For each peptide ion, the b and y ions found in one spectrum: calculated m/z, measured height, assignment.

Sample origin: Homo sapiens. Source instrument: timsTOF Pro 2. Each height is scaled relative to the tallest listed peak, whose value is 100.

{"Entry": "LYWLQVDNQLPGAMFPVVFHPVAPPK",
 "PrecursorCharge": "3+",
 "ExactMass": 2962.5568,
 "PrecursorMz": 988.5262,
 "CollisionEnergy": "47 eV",
 "peak_mz": [244.166,341.218,463.234,576.318,594.350,608.377,667.885,704.377,745.436,768.923,803.445,845.961,892.504,902.503,918.472,991.572,1023.553,1032.515,1081.067,1090.641,1160.573,1187.693,1194.630,1273.658,1276.662,1334.762,1465.802],
 "rel_int": [58,48,63,100,93,24,62,27,33,63,40,39,26,72,28,41,34,18,61,24,9,77,47,23,26,43,32],
 "ion": ["y2","y3","b3","b4","y11^2","y6","y12^2","b5","y7","y14^2","b6","y16^2","y8","y17^2","b7","y9","y19^2","b8","y20^2","y10","b9","y11","y22^2","b10","b22^2","y12","y13"]}

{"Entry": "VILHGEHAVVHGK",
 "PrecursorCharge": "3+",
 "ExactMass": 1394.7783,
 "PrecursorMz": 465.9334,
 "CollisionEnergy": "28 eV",
 "peak_mz": [341.193,393.716,438.738,440.262,467.249,520.324,535.778,539.330,592.320,610.367,648.862,649.367,747.426,786.426,857.463,876.469,933.490,956.531,1055.600,1070.549],
 "rel_int": [100,48,54,26,46,32,71,42,39,44,45,16,35,15,29,44,49,32,8,39],
 "ion": ["y3","b7^2","y8^2","y4","y9^2","b5","y10^2","y5","y11^2","y6","y12^2","b6","y7","b7","b8","y8","y9","b9","b10","y10"]}

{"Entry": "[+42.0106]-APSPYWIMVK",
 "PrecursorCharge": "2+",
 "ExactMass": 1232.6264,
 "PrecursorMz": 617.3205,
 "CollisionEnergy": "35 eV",
 "peak_mz": [377.222,490.306,676.385,744.335,857.419,988.460,1087.528,1120.586],
 "rel_int": [100,60,84,75,69,25,38,26],
 "ion": ["y3","y4","y5","b6","b7","b8","b9","y9"]}

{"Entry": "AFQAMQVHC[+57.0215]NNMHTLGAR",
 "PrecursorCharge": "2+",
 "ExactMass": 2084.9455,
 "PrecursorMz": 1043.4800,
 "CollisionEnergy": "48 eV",
 "peak_mz": [418.208,1013.495,1073.466,1187.508,1310.584,1569.651],
 "rel_int": [100,67,71,84,85,10],
 "ion": ["b4","y9","b9","b10","y11","b13"]}

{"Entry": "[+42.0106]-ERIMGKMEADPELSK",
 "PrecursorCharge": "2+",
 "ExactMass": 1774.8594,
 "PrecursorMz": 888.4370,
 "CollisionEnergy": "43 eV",
 "peak_mz": [347.229,757.403,888.431,888.443,1203.550,1300.602],
 "rel_int": [9,9,100,33,7,4],
 "ion": ["y3","b6","y8","b7","b10","b11"]}

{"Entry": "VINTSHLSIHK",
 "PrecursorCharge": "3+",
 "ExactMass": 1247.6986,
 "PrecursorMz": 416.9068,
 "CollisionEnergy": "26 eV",
 "peak_mz": [397.256,411.235,484.288,518.780,575.322,597.372,734.431,821.463,922.510,1036.553],
 "rel_int": [39,50,75,54,42,44,31,100,12,4],
 "ion": ["y3","y7^2","y4","y9^2","y10^2","y5","y6","y7","y8","y9"]}

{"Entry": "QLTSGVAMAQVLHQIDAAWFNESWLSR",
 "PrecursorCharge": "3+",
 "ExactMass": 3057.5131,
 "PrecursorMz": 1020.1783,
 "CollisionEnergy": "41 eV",
 "peak_mz": [242.150,262.151,343.198,561.314,586.320,612.793,648.346,668.856,732.885,741.344,777.389,788.397,789.427,882.459,891.432,917.978,1011.017,1036.521,1038.500,1084.552,1100.550,1199.645,1201.589,1224.580,1237.108,1249.610,1315.153,1358.669,1399.192,1409.193],
 "rel_int": [53,71,63,75,59,80,28,58,46,46,17,35,46,87,41,65,53,35,43,40,76,27,73,31,53,70,70,33,47,100],
 "ion": ["b2","y2","b3","y4","b6","y9^2","y5","b13^2","b14^2","y12^2","y6","b8","b15^2","b17^2","y7","b18^2","b19^2","y17^2","y8","b20^2","y18^2","b12","y20^2","y9","y21^2","b23^2","y23^2","y24^2","b25^2","y25^2"]}

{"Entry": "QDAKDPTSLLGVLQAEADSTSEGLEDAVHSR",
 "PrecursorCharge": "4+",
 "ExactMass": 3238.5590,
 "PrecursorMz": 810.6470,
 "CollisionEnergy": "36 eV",
 "peak_mz": [342.675,399.210,422.196,443.225,478.738,498.278,535.280,556.770,558.252,563.791,569.315,600.286,613.325,669.867,684.342,694.326,733.896,751.840,756.352,769.415,787.358,813.385,833.936,843.384,851.879,887.398,926.469,951.427,956.468,983.490,1007.969,1057.503,1069.552,1086.014,1112.533,1126.574,1142.556,1225.642,1242.614,1300.613,1338.726,1387.645,1502.672,1533.231],
 "rel_int": [23,42,26,24,34,19,51,29,35,55,26,34,100,59,18,35,21,56,19,25,64,8,21,26,13,70,15,71,22,14,62,23,19,20,29,29,21,28,15,10,27,14,12,3],
 "ion": ["y6^2","y3","b8^2","b4","b9^2","y4","b10^2","y10^2","b5","b11^2","y5","y11^2","b12^2","b13^2","y6","y13^2","b14^2","y14^2","b7","b15^2","y15^2","y7","b16^2","b8","y16^2","y17^2","y8","y18^2","b9","y9","y19^2","y20^2","b10","y21^2","y10","b11","y22^2","b12","y24^2","y12","b13","y13","y14","b30^2"]}

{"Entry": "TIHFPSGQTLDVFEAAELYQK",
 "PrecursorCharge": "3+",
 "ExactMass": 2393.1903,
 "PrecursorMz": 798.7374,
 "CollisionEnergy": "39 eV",
 "peak_mz": [215.139,275.171,352.198,411.721,434.719,438.235,476.243,485.243,499.266,541.785,549.777,551.319,596.319,599.299,648.833,656.825,680.361,683.351,713.367,722.367,740.373,751.398,763.891,786.888,822.407,822.436,856.430,857.925,868.431,922.447,951.478,969.479,978.989,1060.520,1082.563,1090.537,1098.547,1197.590,1197.615,1296.658,1312.642,1425.726,1443.727,1526.774],
 "rel_int": [39,28,49,40,35,47,36,69,77,30,55,30,42,39,75,50,61,44,34,81,19,48,39,32,46,52,29,24,38,35,100,41,22,39,54,25,71,12,25,40,29,26,22,15],
 "ion": ["b2","y2","b3","y7^2","b8^2","y3","y8^2","b9^2","b4","b10^2","y9^2","y4","b5","b11^2","b12^2","y11^2","y5","b6","y12^2","b13^2","b7","y6","y13^2","b14^2","b15^2","y7","y15^2","b16^2","b8","b17^2","y8","b9","b18^2","b19^2","b10","y19^2","y9","b11","y10","b12","y11","y12","b13","y13"]}

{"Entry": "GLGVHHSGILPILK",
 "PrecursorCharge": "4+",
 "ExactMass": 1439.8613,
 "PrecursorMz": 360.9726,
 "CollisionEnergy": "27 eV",
 "peak_mz": [260.197,373.281,464.262,470.334,601.320,688.353,745.374,840.555,858.458,1270.763,1294.763],
 "rel_int": [51,19,35,100,35,29,27,50,52,4,4],
 "ion": ["y2","y3","b5","y4","b6","b7","b8","y8","b9","y12","b13"]}

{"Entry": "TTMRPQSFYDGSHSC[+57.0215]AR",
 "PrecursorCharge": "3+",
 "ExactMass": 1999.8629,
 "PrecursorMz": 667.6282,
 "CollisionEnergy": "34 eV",
 "peak_mz": [359.158,387.669,406.187,445.183,493.219,526.714,614.277,630.278,642.788,715.356,717.310,754.833,756.320,774.331,798.349,802.388,889.358,899.891,913.883,949.456,950.415,1052.421,1227.546],
 "rel_int": [32,42,30,100,59,53,34,50,52,32,20,40,45,24,43,42,57,46,29,27,40,34,53],
 "ion": ["y6^2","y7^2","y3","y8^2","y4","y9^2","b10^2","y5","b11^2","b6","y6","b13^2","y13^2","y7","b14^2","b7","y8","y15^2","b16^2","b8","y16^2","y9","b10"]}

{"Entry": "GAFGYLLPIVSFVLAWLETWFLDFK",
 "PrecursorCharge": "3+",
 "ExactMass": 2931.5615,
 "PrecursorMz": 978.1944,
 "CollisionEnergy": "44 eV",
 "peak_mz": [409.208,522.292,609.303,722.387,932.524,956.488,1106.098],
 "rel_int": [64,70,100,68,61,54,8],
 "ion": ["y3","y4","b6","b7","b9","y7","y18^2"]}

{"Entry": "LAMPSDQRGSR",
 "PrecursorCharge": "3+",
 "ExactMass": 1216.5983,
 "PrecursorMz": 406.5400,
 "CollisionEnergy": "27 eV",
 "peak_mz": [413.222,500.254,517.246,718.359,743.339,805.391],
 "rel_int": [29,29,44,68,45,100],
 "ion": ["b4","b5","y9^2","y6","b7","y7"]}

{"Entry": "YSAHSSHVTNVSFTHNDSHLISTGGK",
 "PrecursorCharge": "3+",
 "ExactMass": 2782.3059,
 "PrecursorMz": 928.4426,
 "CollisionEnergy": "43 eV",
 "peak_mz": [261.156,362.203,449.235,459.199,542.744,562.320,633.263,633.315,675.404,759.852,770.322,850.424,869.390,885.403,907.445,957.969,1014.521,1054.962,1076.032,1128.564,1163.065,1168.046,1265.623,1518.697],
 "rel_int": [41,100,68,40,72,68,83,70,75,6,24,6,55,53,43,39,46,66,68,47,69,53,24,16],
 "ion": ["y3","y4","y5","b4","b10^2","y6","b6","y12^2","y7","b14^2","b7","y16^2","b8","b16^2","y17^2","y18^2","y10","b19^2","y20^2","y11","y22^2","b21^2","y12","b14"]}